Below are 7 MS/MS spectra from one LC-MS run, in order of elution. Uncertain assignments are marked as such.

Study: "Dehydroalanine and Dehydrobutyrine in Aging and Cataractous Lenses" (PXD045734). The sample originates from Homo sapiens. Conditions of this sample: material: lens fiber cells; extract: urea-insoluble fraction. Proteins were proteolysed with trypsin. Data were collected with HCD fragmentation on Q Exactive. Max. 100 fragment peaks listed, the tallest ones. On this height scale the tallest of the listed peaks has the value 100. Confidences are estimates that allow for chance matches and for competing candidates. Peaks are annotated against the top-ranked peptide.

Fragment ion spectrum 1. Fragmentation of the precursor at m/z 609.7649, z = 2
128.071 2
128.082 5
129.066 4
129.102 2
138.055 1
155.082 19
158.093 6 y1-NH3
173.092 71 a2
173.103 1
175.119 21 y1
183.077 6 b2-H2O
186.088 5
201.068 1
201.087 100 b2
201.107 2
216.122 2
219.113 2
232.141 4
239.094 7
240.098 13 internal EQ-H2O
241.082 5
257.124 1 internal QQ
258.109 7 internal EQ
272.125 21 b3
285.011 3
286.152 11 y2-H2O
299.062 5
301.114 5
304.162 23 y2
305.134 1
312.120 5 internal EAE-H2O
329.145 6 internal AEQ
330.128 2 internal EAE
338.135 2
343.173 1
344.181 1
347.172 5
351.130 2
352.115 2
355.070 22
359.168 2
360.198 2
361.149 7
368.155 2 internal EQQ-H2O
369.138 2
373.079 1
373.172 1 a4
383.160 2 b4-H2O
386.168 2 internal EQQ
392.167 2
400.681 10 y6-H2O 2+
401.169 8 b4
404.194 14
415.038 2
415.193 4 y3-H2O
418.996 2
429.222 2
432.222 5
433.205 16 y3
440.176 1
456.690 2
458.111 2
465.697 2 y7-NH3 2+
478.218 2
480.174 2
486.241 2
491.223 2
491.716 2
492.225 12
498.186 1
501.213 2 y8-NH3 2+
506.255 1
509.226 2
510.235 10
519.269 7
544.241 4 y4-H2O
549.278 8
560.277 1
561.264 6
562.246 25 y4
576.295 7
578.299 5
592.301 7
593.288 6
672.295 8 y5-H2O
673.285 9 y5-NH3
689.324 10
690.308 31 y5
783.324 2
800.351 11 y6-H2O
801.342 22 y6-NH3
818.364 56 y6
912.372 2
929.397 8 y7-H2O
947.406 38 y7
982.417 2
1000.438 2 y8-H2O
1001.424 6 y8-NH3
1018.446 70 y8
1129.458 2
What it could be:
- AEAEQQQ[+0.9840]Q[+0.9840]ER: likely, 70%
- AEAEQQ[+0.9840]QQ[+0.9840]ER: unlikely, 25%
Protein match: Phakinin (BFSP2, Q13515)

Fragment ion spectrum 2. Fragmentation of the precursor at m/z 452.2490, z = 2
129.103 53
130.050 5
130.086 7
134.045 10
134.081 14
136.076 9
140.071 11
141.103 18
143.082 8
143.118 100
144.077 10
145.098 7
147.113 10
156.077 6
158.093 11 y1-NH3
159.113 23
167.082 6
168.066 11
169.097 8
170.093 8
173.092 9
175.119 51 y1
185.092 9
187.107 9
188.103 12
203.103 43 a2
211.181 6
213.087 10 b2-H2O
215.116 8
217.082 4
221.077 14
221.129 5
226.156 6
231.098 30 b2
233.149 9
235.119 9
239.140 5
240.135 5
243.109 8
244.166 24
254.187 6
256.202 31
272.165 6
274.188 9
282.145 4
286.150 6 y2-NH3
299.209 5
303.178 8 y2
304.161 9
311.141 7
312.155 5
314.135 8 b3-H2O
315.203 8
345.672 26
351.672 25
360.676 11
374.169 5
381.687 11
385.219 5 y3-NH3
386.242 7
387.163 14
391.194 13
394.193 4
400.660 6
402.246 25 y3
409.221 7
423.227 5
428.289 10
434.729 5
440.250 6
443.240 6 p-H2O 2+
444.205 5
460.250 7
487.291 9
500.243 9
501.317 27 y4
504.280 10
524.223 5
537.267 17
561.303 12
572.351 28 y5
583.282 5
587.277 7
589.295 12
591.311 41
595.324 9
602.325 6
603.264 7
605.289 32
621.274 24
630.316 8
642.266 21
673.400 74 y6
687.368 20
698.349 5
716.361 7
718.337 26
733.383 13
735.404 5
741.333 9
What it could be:
- TQ[+0.9840]TAVVQR: confident, 98%
Chemical formula: C37H66N12O14 | Share of listed intensity explained: 24% | Protein match: Flotillin-2 (FLOT2, Q14254)

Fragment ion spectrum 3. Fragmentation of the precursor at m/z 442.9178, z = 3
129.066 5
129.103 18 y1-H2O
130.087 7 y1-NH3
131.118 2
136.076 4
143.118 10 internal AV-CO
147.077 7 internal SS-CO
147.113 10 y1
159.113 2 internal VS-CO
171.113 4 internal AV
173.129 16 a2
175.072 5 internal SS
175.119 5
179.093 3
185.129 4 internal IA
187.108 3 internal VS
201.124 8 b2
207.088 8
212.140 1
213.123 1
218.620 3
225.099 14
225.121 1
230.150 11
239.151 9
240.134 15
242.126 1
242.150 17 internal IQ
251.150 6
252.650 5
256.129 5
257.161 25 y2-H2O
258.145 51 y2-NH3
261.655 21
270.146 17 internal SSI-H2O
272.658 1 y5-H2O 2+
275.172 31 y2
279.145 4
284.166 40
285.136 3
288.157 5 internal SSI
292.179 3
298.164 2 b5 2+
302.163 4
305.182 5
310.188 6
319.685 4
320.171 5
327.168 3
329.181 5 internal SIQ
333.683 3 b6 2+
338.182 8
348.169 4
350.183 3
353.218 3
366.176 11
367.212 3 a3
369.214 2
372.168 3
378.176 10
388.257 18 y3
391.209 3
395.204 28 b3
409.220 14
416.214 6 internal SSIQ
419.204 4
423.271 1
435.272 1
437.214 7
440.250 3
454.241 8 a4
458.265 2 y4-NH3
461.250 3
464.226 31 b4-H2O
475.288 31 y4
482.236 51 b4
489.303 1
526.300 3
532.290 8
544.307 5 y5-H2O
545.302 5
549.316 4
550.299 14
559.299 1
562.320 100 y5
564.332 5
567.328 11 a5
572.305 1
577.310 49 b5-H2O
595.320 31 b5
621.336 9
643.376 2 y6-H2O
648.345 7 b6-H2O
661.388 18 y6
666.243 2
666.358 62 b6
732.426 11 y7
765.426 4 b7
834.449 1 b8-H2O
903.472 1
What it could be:
- SLH[+57.0215]SIAVSSIQK: possible, 50%
- [+57.0215]-SLHSIAVSSIQK: unlikely, 20%

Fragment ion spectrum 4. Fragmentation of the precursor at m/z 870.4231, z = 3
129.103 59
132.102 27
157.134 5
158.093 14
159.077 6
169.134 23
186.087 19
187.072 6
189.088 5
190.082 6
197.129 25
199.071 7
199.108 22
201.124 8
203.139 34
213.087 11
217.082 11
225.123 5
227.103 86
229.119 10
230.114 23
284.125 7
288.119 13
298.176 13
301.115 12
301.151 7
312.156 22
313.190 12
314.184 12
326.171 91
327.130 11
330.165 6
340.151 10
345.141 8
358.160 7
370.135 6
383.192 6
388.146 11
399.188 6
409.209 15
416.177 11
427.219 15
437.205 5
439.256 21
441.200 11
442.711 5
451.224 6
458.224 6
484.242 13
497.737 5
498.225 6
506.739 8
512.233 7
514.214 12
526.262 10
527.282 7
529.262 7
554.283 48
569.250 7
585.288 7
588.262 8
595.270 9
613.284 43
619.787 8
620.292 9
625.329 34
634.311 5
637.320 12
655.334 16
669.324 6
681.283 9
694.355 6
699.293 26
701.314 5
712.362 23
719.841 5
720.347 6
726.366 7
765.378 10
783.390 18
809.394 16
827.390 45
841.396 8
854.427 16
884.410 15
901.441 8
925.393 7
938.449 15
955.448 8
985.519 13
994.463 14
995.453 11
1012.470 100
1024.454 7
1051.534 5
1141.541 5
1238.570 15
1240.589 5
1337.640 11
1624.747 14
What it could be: none found

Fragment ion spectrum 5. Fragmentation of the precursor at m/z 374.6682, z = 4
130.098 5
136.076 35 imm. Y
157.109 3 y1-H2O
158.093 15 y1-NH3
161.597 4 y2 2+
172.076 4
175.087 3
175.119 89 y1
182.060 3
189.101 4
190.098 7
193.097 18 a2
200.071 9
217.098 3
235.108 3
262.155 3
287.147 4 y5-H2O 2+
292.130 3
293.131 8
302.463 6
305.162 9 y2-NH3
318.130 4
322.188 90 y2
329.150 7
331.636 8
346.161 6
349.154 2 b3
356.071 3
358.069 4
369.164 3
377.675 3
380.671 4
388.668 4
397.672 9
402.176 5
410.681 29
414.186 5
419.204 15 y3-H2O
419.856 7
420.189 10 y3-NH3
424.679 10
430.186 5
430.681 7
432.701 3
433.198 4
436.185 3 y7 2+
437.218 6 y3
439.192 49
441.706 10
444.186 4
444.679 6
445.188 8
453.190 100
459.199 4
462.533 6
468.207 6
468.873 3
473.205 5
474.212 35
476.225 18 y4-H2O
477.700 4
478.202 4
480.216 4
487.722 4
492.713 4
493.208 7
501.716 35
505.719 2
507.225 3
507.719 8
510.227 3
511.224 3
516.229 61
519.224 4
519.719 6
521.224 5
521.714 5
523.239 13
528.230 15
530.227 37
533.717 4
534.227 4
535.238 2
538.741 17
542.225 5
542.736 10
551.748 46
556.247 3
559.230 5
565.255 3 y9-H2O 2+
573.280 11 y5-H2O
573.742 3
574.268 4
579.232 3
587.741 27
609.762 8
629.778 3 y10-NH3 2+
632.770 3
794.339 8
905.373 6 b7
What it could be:
- GYQYLLEPGDFR with a calcium ion in place of two protons (+37.947 Da); the site is not settled: probable, 90%
Protein match: Beta-crystallin B1 (CRYBB1, P53674)

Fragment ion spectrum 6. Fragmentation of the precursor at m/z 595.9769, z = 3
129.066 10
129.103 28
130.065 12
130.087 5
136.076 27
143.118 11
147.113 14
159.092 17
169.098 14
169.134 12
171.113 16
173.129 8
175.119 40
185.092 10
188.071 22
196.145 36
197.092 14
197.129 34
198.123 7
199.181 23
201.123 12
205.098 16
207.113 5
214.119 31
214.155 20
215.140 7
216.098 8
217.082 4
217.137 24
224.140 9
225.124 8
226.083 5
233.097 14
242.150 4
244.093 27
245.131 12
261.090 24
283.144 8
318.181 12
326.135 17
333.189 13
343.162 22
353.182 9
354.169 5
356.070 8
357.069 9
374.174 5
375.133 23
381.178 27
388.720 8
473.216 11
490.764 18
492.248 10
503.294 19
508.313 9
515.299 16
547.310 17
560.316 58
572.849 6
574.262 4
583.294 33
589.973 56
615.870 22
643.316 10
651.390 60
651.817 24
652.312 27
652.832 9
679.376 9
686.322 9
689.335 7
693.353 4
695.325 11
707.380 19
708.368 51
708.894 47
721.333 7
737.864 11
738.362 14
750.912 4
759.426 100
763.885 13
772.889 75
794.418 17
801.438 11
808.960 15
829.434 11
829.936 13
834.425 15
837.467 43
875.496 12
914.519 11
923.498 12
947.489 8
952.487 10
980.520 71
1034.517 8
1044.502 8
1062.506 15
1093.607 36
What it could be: unassigned

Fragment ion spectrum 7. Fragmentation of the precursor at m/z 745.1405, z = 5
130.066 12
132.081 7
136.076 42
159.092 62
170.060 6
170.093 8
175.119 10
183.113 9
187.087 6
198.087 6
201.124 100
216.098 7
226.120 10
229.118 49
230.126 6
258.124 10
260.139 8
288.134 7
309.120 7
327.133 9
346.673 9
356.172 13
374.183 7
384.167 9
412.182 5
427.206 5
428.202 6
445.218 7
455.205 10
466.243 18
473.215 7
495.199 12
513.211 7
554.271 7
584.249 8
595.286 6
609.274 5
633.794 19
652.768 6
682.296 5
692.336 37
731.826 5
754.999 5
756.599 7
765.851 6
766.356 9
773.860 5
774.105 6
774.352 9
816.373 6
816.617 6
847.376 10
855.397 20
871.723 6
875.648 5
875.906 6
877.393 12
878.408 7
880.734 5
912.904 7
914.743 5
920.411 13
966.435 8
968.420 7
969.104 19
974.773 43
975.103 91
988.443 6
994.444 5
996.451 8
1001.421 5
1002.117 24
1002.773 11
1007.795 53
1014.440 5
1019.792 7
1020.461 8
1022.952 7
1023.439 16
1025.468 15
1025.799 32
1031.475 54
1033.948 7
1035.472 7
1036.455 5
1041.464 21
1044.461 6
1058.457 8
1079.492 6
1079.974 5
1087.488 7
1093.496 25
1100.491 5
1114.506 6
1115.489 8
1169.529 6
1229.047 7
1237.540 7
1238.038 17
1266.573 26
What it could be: unassigned